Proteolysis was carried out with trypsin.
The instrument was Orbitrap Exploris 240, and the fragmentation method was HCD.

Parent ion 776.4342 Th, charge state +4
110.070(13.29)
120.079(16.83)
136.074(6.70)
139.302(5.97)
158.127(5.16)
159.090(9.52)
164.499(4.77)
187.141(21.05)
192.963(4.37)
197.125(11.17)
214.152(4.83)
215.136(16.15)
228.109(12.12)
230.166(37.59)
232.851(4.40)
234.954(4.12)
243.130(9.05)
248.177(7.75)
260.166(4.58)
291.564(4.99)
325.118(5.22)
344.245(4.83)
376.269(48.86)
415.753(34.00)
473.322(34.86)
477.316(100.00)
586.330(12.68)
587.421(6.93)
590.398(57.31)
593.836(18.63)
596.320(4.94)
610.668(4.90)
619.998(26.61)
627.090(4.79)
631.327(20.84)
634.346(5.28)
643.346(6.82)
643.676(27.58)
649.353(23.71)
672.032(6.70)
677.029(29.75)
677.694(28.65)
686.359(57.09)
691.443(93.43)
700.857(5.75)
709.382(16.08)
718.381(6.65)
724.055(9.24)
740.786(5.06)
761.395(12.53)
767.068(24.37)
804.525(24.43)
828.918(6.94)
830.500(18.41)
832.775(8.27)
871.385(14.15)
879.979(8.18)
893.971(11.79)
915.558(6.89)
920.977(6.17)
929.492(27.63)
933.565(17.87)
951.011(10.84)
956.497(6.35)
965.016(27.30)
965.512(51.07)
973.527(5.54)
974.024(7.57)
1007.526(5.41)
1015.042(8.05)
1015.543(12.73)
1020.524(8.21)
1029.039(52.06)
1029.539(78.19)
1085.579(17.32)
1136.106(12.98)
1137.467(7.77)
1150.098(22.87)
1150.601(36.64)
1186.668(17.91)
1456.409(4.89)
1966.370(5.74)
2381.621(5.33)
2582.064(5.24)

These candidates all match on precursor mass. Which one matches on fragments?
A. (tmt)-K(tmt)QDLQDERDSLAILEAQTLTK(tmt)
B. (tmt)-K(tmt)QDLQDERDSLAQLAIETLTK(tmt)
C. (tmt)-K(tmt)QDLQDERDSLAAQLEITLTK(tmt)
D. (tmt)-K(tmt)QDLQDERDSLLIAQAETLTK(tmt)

C, namely (tmt)-K(tmt)QDLQDERDSLAAQLEITLTK(tmt). Matches among the b and y ions: 12 for A, 15 for B, 22 for C and 10 for D.

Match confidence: 99%
Fragment matches: 376.269 [y1], 477.316 [y2], 590.398 [y3], 691.443 [y4], 804.525 [y5], 933.565 [y6], 587.421 [b1], 830.500 [b3], 415.753 [b3^2+], 1186.668 [b6], 593.836 [b6^2+], 893.971 [b11^2+], 596.320 [b11^3+], 929.492 [b12^2+], 619.998 [b12^3+], 965.016 [b13^2+], 643.676 [b13^3+], 1029.039 [b14^2+], 686.359 [b14^3+], 1085.579 [b15^2+], 724.055 [b15^3+], 1150.098 [b16^2+], 767.068 [b16^3+], 915.558 [y6-18], 649.353 [b7-18^2+], 828.918 [b10-17^2+], 920.977 [b12-17^2+], 956.497 [b13-17^2+], 1020.524 [b14-17^2+], 187.141 [IT-28 internal], 197.125 [IT-18 internal], 215.136 [IT internal], 243.130 [LE internal], 230.166 [cleaved tag], 965.512 [b13^2+ isotope], 1029.539 [b14^2+ isotope], 1150.601 [b16^2+ isotope]